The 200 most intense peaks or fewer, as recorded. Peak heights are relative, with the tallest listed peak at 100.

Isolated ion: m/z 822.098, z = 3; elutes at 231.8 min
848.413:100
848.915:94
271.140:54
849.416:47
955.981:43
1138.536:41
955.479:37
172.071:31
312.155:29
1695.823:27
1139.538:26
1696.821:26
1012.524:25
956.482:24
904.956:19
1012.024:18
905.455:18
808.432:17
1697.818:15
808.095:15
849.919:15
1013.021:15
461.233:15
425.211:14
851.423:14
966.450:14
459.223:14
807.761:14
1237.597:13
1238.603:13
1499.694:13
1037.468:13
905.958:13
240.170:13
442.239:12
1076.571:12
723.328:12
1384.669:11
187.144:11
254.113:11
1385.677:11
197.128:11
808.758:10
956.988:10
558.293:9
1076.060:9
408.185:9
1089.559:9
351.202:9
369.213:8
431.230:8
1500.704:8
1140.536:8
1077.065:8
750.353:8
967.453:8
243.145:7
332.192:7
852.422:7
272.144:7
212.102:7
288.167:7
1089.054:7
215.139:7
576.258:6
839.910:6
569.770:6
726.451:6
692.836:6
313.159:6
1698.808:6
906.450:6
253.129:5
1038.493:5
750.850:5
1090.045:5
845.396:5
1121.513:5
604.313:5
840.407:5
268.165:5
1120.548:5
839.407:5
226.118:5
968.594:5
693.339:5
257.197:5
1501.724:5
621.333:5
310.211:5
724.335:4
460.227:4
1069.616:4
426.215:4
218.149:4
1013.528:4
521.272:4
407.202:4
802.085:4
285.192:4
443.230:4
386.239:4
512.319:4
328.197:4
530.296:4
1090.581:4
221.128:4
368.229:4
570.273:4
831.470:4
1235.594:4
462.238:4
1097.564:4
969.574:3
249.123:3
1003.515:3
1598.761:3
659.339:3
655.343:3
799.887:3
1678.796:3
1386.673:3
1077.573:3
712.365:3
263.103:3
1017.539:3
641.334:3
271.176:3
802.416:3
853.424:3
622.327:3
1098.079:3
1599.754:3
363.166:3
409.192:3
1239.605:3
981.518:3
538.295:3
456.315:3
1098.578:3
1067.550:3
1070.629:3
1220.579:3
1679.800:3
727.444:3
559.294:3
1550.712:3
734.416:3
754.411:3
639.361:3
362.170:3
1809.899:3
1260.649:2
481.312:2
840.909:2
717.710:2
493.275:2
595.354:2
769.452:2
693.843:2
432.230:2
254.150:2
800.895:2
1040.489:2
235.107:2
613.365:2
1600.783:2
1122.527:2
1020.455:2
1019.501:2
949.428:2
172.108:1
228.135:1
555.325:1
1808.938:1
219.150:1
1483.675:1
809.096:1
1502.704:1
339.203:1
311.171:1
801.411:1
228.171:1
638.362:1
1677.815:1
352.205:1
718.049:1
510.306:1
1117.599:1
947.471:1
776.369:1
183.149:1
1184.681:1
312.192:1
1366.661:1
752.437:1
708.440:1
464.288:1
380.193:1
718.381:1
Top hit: NGVK(+43.01)ITLPVDFVTADKFDENAK
Probability: 99%
Mods: carbamylation on K4; Elemental formula: C110H174N28O36; Matched intensity: 76%; Backbone bonds with an ion: 18 of 21; Species: Homo sapiens
Fragment annotation: 172.071: b2 | 187.144: int(IT-28) | 197.128: int(PV) | 215.139: int(IT) | 218.149: y2 | 235.107: int(DF-28) | 243.145: a3 | 253.129: b3-18 | 254.113: b3-17 | 257.197: int(K(+43.01)I-28) | 263.103: int(DF) | 271.140: b3 | 271.176: int(VK(+43.01)) | 272.144: b3 M+1 | 285.192: int(K(+43.01)I) | 310.211: int(LPV) | 312.155: int(PVD) | 312.192: int(TLP) | 313.159: int(PVD) M+1 | 328.197: int(GVK(+43.01)) | 332.192: y3 | 362.170: y6(2+) | 368.229: int(K(+43.01)IT-18) | 386.239: int(K(+43.01)IT) | 425.211: b4-17 | 426.215: b4-17 M+1 | 442.239: b4 | 459.223: int(PVDF) | 460.227: int(PVDF) M+1 | 461.233: y4 | 462.238: y4 M+1 | 538.295: b5-17 | 555.325: b5 | 558.293: int(PVDFV) | 559.294: int(PVDFV) M+1 | 569.770: y10(2+) | 570.273: y10(2+) M+1 | 576.258: y5 | 638.362: b6-18 | 659.339: int(PVDFVT) | 692.836: y12(2+) | 693.339: y12(2+) M+1 | 693.843: y12(2+) M+2 | 723.328: y6 | 724.335: y6 M+1 | 750.353: y13(2+) | 750.850: y13(2+) M+1 | 769.452: b7 | 799.887: y14(2+) | 839.407: y15-18(2+) | 839.910: y15-18(2+) M+1 | 840.407: y15-18(2+) M+2 | 840.909: y15-18(2+) M+3 | 848.413: y15(2+) | 848.915: y15(2+) M+1 | 849.416: y15(2+) M+2 | 849.919: y15(2+) M+3 | 851.423: y7 | 852.422: y7 M+1 | 853.424: y7 M+2 | 904.956: y16(2+) | 905.455: y16(2+) M+1 | 905.958: y16(2+) M+2 | 949.428: y8-17 | 955.479: y17(2+) | 955.981: y17(2+) M+1 | 956.482: y17(2+) M+2 | 956.988: y17(2+) M+3 | 966.450: y8 | 967.453: y8 M+1 | 1003.515: y18-17(2+) | 1012.024: y18(2+) | 1012.524: y18(2+) M+1 | 1013.021: y18(2+) M+2 | 1013.528: y18(2+) M+3 | 1020.455: y9-17 | 1089.054: y19-17(2+) | 1089.559: y19-17(2+) M+1 | 1097.564: y19(2+) | 1121.513: y10-17 | 1138.536: y10 | 1139.538: y10 M+1 | 1140.536: y10 M+2 | 1220.579: y11-17 | 1237.597: y11 | 1238.603: y11 M+1 | 1239.605: y11 M+2 | 1366.661: y12-18 | 1384.669: y12 | 1385.677: y12 M+1 | 1386.673: y12 M+2 | 1499.694: y13 | 1500.704: y13 M+1 | 1598.761: y14 | 1599.754: y14 M+1 | 1677.815: y15-18 | 1678.796: y15-17 | 1679.800: y15-17 M+1 | 1695.823: y15 | 1696.821: y15 M+1 | 1697.818: y15 M+2 | 1698.808: y15 M+3

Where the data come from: Taxonomy: Homo sapiens. Conditions of this sample: strain: LoVo. Proteins were digested with trypsin. Which fragmentation method? HCD.